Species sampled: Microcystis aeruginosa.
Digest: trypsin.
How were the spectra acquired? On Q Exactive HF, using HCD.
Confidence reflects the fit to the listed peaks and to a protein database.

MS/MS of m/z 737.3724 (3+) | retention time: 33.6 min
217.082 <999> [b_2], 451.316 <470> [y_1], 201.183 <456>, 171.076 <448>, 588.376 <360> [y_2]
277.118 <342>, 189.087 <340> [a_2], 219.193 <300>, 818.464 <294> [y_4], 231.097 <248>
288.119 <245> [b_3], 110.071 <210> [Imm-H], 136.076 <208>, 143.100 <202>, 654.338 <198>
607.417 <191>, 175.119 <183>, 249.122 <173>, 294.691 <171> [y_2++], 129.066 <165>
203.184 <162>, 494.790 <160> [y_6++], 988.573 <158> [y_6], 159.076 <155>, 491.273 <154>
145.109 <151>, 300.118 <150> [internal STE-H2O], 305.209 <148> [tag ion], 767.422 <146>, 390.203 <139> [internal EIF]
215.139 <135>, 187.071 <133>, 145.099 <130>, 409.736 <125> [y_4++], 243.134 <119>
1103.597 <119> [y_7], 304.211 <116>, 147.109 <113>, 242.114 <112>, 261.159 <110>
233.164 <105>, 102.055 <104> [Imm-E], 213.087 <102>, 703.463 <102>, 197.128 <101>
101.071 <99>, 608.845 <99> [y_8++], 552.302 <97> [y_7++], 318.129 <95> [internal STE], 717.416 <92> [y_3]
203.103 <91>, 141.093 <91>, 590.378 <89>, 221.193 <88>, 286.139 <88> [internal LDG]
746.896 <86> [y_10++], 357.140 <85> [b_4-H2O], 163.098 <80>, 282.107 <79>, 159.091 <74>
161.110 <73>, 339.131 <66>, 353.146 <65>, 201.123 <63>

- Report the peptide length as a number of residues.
  The peptide has 17 residues.

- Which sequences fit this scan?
  TDASTEIFELDGITEHK[iTRAQ8plex] [99%]

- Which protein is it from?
  SnoaL-like domain-containing protein (MAE_07350, B0JQ98), residues 33 to 49.

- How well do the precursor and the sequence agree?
  By calculation the m/z is 737.3758, which means an error of -4.7 ppm.

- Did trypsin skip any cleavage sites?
  No.